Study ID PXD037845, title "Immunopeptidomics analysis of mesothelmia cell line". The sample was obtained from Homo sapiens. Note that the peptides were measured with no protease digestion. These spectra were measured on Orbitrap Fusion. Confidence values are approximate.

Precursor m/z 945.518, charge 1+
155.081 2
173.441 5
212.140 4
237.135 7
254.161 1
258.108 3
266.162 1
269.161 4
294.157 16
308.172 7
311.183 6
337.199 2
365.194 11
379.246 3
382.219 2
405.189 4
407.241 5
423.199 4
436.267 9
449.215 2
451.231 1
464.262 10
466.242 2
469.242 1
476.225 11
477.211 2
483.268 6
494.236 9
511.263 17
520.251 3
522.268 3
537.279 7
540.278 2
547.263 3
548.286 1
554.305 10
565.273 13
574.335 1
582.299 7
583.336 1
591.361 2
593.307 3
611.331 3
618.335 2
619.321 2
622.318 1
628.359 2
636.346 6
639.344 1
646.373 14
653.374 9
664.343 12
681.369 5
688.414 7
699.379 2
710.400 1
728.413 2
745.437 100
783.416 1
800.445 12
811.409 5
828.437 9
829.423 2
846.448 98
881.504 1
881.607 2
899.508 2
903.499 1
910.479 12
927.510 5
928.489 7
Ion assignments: 591.361 y5 | 688.414 y6 +P | 745.437 y7 +G | 258.108 b3 +AEG | 511.263 b5 +PR | 582.299 b6 +A | 681.369 b7 +V | 828.437 b8 +F | 574.335 y5-NH3 | 728.413 y7-NH3 | 494.236 b5-NH3 | 565.273 b6-NH3 | 664.343 b7-NH3 | 811.409 b8-NH3 | 483.268 a5 | 554.305 a6 | 653.374 a7 | 800.445 a8 | 927.510 p-H2O | 928.489 p-NH3 | 311.183 int. GPR | 382.219 int. GPRA
Assignment: AEGPRAVFV
Match confidence: almost certain
Other candidates: none
PTMs: none | Chemical formula: C43H68N12O12 | Monoisotopic mass: 944.5080 Da | Share of listed intensity explained: 46% | Cleavages seen: 7 of 8 | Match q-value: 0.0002 | Source protein: Transcription factor E3 (TFE3, P19532) | Position in protein: 16-24 | Order taken from the database: A1-E2